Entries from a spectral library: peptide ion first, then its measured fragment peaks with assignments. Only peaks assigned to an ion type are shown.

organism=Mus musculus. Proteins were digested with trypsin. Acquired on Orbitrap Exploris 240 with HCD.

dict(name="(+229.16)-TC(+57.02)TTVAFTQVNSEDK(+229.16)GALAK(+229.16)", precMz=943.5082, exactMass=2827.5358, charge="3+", masses=[120.079, 230.166, 303.218, 331.212, 363.127, 376.270, 447.306, 491.242, 523.352, 560.388, 564.294, 580.866, 592.287, 631.424, 665.340, 675.322, 688.443, 688.902, 689.401, 693.332, 745.922, 764.405, 774.389, 792.399, 795.454, 795.953, 863.435, 910.006, 937.832, 982.502, 983.532, 1010.499, 1045.699, 1099.544, 1111.547, 1160.724, 1211.603, 1239.603, 1376.793, 1452.711, 1490.834], heights=[20, 100, 16, 20, 5, 32, 25, 15, 64, 23, 12, 23, 16, 12, 12, 10, 34, 5, 7, 66, 7, 19, 12, 76, 5, 10, 69, 11, 20, 7, 14, 28, 16, 6, 19, 9, 5, 19, 10, 10, 15], ion=["immonium F", "intact tag", "a1", "b1", "internal C(+57.02)TT", "y1", "y2", "b2", "y6++", "y3", "a3", "y7++", "b3", "y4", "a4", "b4-H2O", "y5", "y9++", "y9++ isotope", "b4", "y10++", "a5", "b5-H2O", "b5", "y11++", "y11++ isotope", "b6", "y13++", "precursor-NH3+++", "a7", "y14++", "b7", "y6", "b16++", "b8", "y7", "a9", "b9", "y9", "b11", "y10"])
Chance of being right: 99%

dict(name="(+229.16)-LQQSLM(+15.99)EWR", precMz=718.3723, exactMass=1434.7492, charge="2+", masses=[112.085, 158.090, 159.089, 175.116, 230.166, 315.254, 343.249, 344.167, 361.193, 471.306, 573.268, 599.363, 668.381, 686.369, 771.480, 773.380, 781.466, 799.474, 882.510, 901.437, 1011.552, 1029.493], heights=[5, 9, 17, 26, 76, 13, 17, 11, 41, 15, 3, 15, 5, 100, 12, 7, 3, 20, 18, 9, 27, 19], ion=["immonium R-NH3", "y1-NH3", "immonium W", "y1", "intact tag", "a1", "b1", "y2-NH3", "y2", "b2", "y4-CH4SO", "b3", "b4-H2O", "precursor-CH4SO++", "a5", "y6-CH4SO", "b5-H2O", "b5", "b6-CH4SO", "y7-CH4SO", "b7-CH4SO", "y8-CH4SO"])
Chance of being right: 99%

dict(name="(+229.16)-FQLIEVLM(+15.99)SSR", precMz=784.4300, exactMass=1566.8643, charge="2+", masses=[120.079, 158.090, 175.116, 230.166, 245.121, 262.147, 332.151, 349.177, 349.238, 377.233, 432.214, 477.294, 505.288, 590.377, 618.372, 644.362, 703.458, 731.453, 752.428, 773.403, 832.497, 860.495, 886.485, 931.566, 959.560, 999.565, 1072.644, 1127.622], heights=[43, 7, 20, 47, 5, 7, 5, 6, 10, 12, 5, 5, 17, 8, 25, 11, 4, 18, 100, 8, 4, 45, 9, 13, 19, 9, 8, 20], ion=["immonium F", "y1-NH3", "y1", "intact tag", "y2-NH3", "y2", "y3-NH3", "y3", "a1", "b1", "y4-CH4SO", "a2", "b2", "a3", "b3", "y6-CH4SO", "a4", "b4", "precursor-CH4SO++", "y7-CH4SO", "a5", "b5", "y8-CH4SO", "a6", "b6", "y9-CH4SO", "b7", "y10-CH4SO"])
Chance of being right: 99%

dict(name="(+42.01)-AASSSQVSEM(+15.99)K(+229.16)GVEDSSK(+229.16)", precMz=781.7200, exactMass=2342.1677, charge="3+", masses=[114.053, 141.064, 147.074, 157.058, 157.095, 159.074, 175.069, 185.089, 198.084, 216.095, 230.166, 244.125, 254.110, 272.120, 285.115, 303.125, 315.161, 341.140, 359.151, 376.270, 390.156, 428.171, 446.181, 463.301, 550.331, 556.228, 574.238, 654.372, 665.357, 673.304, 695.889, 721.365, 727.888, 760.410, 776.386, 792.405, 792.911, 794.396, 803.925, 826.918, 835.924, 853.458, 885.457, 893.463, 932.471, 950.483], heights=[12, 7, 7, 14, 6, 6, 12, 79, 5, 24, 58, 15, 55, 39, 7, 8, 6, 50, 10, 23, 6, 21, 4, 27, 76, 7, 5, 30, 47, 8, 28, 8, 11, 22, 13, 4, 6, 68, 100, 4, 31, 40, 10, 11, 4, 37], ion=["b1", "internal AS-H2O", "internal SS-CO", "internal SS-H2O", "a2", "internal AS", "internal SS", "b2", "internal SQ-H2O", "internal SQ", "intact tag", "a3", "b3-H2O", "b3", "internal SSQ-H2O", "internal SSQ", "internal SQV", "b4-H2O", "b4", "y1", "internal SSSQ", "b5-H2O", "b5", "y2", "y3", "b6-H2O", "b6", "y8++", "y4", "b7", "y9-CH4SO++", "internal SEM(+15.99)K(+229.16)", "y9++", "y10-CH4SO++", "y5-H2O", "y10++", "y10++ isotope", "y5", "y11-CH4SO++", "y11-H2O++", "y11++", "y12-CH4SO++", "y12++", "y6", "y7-H2O", "y7"])
Chance of being right: 99%

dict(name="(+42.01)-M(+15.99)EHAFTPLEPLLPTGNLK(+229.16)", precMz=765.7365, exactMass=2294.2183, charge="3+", masses=[110.070, 120.079, 190.050, 230.166, 324.223, 340.182, 359.243, 370.166, 376.270, 392.150, 428.153, 429.759, 436.676, 456.147, 463.185, 483.247, 489.352, 499.189, 509.174, 527.183, 603.393, 610.250, 646.255, 660.413, 674.248, 711.295, 752.437, 757.284, 761.459, 775.293, 840.498, 841.487, 858.510, 921.432, 957.434, 985.429, 1050.476, 1114.464], heights=[13, 33, 4, 52, 4, 12, 4, 8, 86, 17, 6, 14, 5, 23, 14, 4, 21, 8, 5, 40, 10, 14, 11, 41, 30, 15, 6, 37, 40, 60, 5, 8, 100, 5, 5, 16, 6, 33], ion=["immonium H", "immonium F", "b1", "intact tag", "internal PLL", "internal PLE", "y1-NH3", "internal PTGN", "y1", "b3-CH4SO", "a3", "y6++", "b7++", "b3", "b4-CH4SO", "internal PTGNL", "y2", "a4", "b4-H2O", "b4", "y3", "b5-CH4SO", "a5", "y4", "b5", "b6-CH4SO", "y12-NH3++", "b6-H2O", "y5", "b6", "y6-H2O", "y6-NH3", "y6", "b8-CH4SO", "a8", "b8", "b9-CH4SO", "b9"])
Chance of being right: 99%

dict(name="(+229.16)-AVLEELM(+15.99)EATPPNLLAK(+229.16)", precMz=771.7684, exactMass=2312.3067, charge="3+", masses=[167.116, 173.089, 184.105, 195.109, 200.136, 212.100, 228.131, 230.166, 259.071, 259.088, 277.081, 301.202, 309.151, 325.182, 372.275, 376.270, 400.269, 422.233, 442.785, 443.287, 447.306, 491.311, 513.352, 535.313, 543.362, 560.388, 606.352, 642.392, 673.468, 787.511, 866.507, 884.568, 964.591, 967.548, 981.613, 1031.550, 1082.661, 1096.591, 1160.585, 1167.624, 1231.623, 1268.674], heights=[4, 6, 5, 5, 7, 31, 6, 71, 10, 5, 19, 16, 14, 25, 8, 58, 32, 20, 10, 11, 74, 100, 37, 10, 5, 60, 7, 68, 27, 24, 8, 26, 4, 17, 76, 11, 10, 18, 15, 6, 9, 5], ion=["internal PP-CO", "internal AT", "internal PN-CO", "internal PP", "internal NL-CO", "internal PN", "internal NL", "intact tag", "internal M(+15.99)E-H2O", "internal EE", "internal M(+15.99)E", "b1", "internal PPN", "internal PNL", "a2", "y1", "b2", "internal PPNL", "y6++", "y6++ isotope", "y2", "y7++", "b3", "internal PPNLL", "y3-NH3", "y3", "internal PPNLLA", "b4", "y4", "y5", "b6-H2O", "y6", "y7-NH3", "b7-CH4SO", "y7", "b7", "y8", "b8-CH4SO", "b8", "b9-CH4SO", "b9", "b10-CH4SO"])
Chance of being right: 99%